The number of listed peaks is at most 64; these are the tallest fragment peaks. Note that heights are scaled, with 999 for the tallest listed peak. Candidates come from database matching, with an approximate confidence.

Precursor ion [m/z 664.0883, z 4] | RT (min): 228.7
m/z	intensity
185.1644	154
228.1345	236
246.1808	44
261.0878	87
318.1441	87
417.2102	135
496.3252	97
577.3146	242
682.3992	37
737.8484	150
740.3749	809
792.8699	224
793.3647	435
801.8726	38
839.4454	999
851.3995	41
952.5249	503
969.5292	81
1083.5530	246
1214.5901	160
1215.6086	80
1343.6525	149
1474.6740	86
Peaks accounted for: int. VQ at 228.13 | y2 at 246.18 | int. ME at 261.09 | int. PGY at 318.14 | int. PGYV at 417.21 | y4 at 496.33 | b5 at 577.31 | y5 at 682.40 | y12^2+ at 737.85 | b6 at 740.37 | y13-H2O^2+ at 792.87 | y13-NH3^2+ at 793.36 | y13^2+ at 801.87 | b7 at 839.45 | y14^2+ at 851.40 | b8 at 952.52 | y8 at 969.53 | y9 at 1083.55 | y10 at 1214.59 | y11 at 1343.65 | y12 at 1474.67
Top candidate: KFFPGYVLVQMEMNEGTWHLVK, very high, 99%
PTMs: none | Elemental formula: C125H185N29O31S2 | Mass error: +0.3 ppm | Bonds covered: 13 of 21 | From protein: Transcription termination/antitermination protein NusG (nusG, Q88QP6) | Residues: 59-80 | Taxon: Pseudomonas putida | Observed mass: 2652.324 Da | Residues whose order the peaks leave open: K1-G5, E15-T17, H19-L20, V21-K22

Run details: This one is from Pseudomonas putida KT2440. The digest was prepared with trypsin. Spectra from LTQ Orbitrap XL.